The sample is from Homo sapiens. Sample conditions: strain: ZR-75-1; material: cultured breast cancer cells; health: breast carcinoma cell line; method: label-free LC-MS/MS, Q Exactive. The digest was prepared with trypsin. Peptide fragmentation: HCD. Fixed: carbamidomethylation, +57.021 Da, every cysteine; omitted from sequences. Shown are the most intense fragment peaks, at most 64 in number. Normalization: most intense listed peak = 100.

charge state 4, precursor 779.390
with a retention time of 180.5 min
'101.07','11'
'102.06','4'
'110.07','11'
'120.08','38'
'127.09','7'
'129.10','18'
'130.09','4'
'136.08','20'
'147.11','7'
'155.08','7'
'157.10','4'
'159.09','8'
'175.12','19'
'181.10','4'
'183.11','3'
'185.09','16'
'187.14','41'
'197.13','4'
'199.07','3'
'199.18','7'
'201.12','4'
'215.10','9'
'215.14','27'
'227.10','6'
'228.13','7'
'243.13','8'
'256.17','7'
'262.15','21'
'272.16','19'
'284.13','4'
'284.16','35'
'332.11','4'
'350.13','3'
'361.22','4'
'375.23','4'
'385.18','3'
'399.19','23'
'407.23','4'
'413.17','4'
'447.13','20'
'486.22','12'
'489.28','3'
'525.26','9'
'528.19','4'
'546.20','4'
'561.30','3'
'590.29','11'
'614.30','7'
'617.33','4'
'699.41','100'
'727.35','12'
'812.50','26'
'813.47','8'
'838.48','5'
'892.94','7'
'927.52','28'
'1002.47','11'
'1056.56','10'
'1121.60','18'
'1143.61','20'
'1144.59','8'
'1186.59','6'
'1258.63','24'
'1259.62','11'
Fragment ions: y1 +R (175.12), y2 +S (262.15), y3 +V (361.22), y6 +GGD (590.29), y7 +H (727.35), y9 +FQ (1002.47), y11 +AL (1186.59), b8 (927.52), imm(Q) (101.07), imm(E) (102.06), imm(H) (110.07), imm(F) (120.08)
Suggested sequence: KVQELQ(deam)SLGFGPEEGSLQALFQHGGDVSR
Match probability: 0.35
Other candidates: KVQ(deam)ELQSLGFGPEEGSLQALFQHGGDVSR - 0.25; KVQELQSLGFGPEEGSLQ(deam)ALFQHGGDVSR - 0.15; KVQELQSLGFGPEEGSLQALFQHGGDVSR with an M+1 precursor - 0.10
From protein: E3 ubiquitin-protein ligase RNF31 (RNF31, Q96EP0)
Residues: 579-607
Organism: Homo sapiens
Measured neutral mass: 3113.531 Da